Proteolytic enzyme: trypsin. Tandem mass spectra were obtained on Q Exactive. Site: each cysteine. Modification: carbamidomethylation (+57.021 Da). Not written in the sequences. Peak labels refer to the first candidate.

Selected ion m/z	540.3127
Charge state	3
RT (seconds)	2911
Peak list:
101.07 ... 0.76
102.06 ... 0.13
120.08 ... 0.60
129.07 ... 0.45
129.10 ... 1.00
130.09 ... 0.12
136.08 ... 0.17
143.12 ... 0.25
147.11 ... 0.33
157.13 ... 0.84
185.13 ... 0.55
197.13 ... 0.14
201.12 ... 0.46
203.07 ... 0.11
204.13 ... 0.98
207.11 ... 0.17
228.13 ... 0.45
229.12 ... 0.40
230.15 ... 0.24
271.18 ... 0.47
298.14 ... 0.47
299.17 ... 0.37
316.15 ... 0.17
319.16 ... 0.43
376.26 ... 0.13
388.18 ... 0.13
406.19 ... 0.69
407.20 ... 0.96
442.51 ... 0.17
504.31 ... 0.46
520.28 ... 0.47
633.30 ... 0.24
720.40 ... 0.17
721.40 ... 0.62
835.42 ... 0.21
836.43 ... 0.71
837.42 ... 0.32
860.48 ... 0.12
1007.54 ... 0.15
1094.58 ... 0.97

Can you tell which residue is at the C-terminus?
Lysine (K).

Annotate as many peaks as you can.
147.11 is y(1) | 376.26 is y(3) | 504.31 is y(5) | 860.48 is y(8) | 1007.54 is y(9) | 1094.58 is y(10) | 185.13 is b(2) | 299.17 is b(4) | 129.10 is y(1)-18 | 130.09 is y(1)-17 | 157.13 is a(2) | 271.18 is a(4) | 228.13 is int GGI | 101.07 is Imm-Q | 102.06 is Imm-E | 120.08 is Imm-F

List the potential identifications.
LAGGIISFEQVGATKK (99%)

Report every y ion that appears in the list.
y1, y3, y5, y8, y9 and y10.

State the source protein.
DNA-directed RNA polymerase subunit delta (HMPREF9195_01507, A0AA87NLR2, Treponema medium), residues 172 to 187.

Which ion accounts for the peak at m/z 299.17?
The ion b(4) accounts for m/z 299.17: the first 4 residues (LAGG), charge 1+.